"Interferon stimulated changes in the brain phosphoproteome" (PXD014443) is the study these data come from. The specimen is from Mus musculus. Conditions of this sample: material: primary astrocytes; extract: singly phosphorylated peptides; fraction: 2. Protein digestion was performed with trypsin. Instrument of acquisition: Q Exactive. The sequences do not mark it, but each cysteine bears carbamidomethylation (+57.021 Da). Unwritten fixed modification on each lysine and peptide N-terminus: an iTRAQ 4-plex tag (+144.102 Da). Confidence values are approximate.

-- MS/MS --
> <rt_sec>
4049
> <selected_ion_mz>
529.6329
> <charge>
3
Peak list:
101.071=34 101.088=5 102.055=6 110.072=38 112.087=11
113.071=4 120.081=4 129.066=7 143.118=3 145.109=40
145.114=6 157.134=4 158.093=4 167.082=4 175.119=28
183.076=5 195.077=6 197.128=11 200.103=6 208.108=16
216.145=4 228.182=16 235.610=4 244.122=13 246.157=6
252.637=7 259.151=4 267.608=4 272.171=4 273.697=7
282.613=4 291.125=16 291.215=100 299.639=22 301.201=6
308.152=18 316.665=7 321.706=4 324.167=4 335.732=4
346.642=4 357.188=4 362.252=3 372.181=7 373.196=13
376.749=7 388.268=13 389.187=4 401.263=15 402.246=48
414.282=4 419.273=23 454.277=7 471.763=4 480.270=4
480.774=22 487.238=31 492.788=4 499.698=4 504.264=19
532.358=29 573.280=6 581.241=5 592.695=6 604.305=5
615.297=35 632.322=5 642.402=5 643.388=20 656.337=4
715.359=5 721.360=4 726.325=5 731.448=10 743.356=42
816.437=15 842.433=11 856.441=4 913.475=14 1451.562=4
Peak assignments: Q immonium 101.071; tag ion 145.109; b1 259.151; y1 291.215; b2 373.196; y2-H2O 401.263; y2-NH3 402.246; y2 419.273; b3 487.238; y3 532.358; b4 615.297; y4-H2O 642.402; y4-NH3 643.388; a5 715.359; b5-NH3 726.325; y5 731.448; b5 743.356; b6 856.441
Top candidate: NNNQQLAQLQK
Assignment confidence: 0.99
Modified residues: only the fixed ones
Theoretical neutral mass: 1585.8780 Da
Precursor mass error: -0.7 ppm
From protein: Nck-associated protein 1 (Nckap1, P28660)
Position in protein: 71-81
Protein's organism: Mus musculus
Precursor neutral mass: 1585.877 Da
Order taken from the database: A7-Q8